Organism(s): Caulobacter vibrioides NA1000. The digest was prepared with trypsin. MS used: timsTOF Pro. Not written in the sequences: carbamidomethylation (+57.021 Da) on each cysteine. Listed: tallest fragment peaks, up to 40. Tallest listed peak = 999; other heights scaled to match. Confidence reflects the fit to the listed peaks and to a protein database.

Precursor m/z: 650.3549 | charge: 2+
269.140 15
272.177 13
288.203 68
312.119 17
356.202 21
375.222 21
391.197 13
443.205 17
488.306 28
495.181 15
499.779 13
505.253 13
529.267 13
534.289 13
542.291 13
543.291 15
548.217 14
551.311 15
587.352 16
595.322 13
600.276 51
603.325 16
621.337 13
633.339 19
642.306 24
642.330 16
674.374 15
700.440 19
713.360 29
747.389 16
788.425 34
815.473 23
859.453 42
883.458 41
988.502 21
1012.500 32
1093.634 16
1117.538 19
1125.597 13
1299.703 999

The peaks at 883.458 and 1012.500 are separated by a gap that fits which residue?
The gap comes to 129.042. The residue that fits is glutamate (E), residue mass 129.043.

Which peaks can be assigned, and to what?
y2 288.20
b3 356.20
y9-NH3^2 542.29
y5 587.35
b5 600.28
y6 700.44
b6 713.36
y7 815.47
b8 883.46
b9 1012.50
b10 1125.60
p 1299.70

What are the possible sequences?
AQREDIVAELR, probability 99%

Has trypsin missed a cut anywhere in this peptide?
1, namely after R3.

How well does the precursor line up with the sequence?
Calculation gives m/z 650.3544, hence an error of +0.8 ppm.

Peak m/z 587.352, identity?
The ion y5 accounts for m/z 587.352: the last 5 residues (VAELR), charge 1+.